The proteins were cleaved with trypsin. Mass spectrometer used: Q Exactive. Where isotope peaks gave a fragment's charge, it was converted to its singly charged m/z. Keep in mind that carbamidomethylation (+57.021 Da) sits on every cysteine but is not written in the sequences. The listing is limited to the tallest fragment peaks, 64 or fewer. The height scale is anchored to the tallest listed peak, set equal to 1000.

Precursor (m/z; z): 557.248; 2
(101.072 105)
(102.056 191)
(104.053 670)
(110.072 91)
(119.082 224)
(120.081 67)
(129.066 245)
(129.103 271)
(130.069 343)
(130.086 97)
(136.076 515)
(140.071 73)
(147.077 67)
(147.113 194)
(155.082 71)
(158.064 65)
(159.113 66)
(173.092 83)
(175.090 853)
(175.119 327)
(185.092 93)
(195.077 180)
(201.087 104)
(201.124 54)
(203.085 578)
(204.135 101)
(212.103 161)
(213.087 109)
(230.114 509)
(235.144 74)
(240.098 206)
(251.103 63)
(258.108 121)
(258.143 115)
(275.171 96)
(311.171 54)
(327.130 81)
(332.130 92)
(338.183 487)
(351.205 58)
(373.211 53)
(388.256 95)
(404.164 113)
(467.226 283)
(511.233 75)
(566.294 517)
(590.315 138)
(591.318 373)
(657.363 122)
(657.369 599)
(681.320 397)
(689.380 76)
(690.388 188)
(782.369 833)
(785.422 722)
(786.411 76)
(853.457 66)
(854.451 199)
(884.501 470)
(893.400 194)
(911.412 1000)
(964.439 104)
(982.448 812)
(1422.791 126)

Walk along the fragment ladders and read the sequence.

The 2+ precursor at m/z 557.248 corresponds to a neutral mass of 1112.481 Da.

y ladder, read from the C-terminal end, beginning with water plus a proton (19.018):
y1 175.119: +156.101 = R
y2 338.183: +163.064 = Y
y3 467.226: +129.043 = E
y4 566.294: +99.068 = V
y5 681.320: +115.026 = D
y6 782.369: +101.049 = T
y7 911.412: +129.043 = E
y8 982.448: +71.036 = A
From the final y ion to the whole peptide (MH+): 131.04 = M

b ions: N-terminus first, starting mass one proton (1.007):
b2 203.085: +202.078 = possibly A + M, or D + S, or T + T (order not shown)
b3 332.130: +129.045 = E

Calculated mass 1112.481 Da; matched peptide MAETDVEYR.

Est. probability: 99%
Assigned peaks: 911.412 [y7], 175.090 [a2], 782.369 [y6], 982.448 [y8], 104.053 [imm(M)], 203.085 [b2], 566.294 [y4], 136.076 [imm(Y)], 338.183 [y2], 681.320 [y5], 175.119 [y1], 467.226 [y3], 893.400 [y7-H2O], 102.056 [imm(E)], 964.439 [y8-H2O], 201.087 [internal-AE], 332.130 [b3], 173.092 [internal-AE-CO]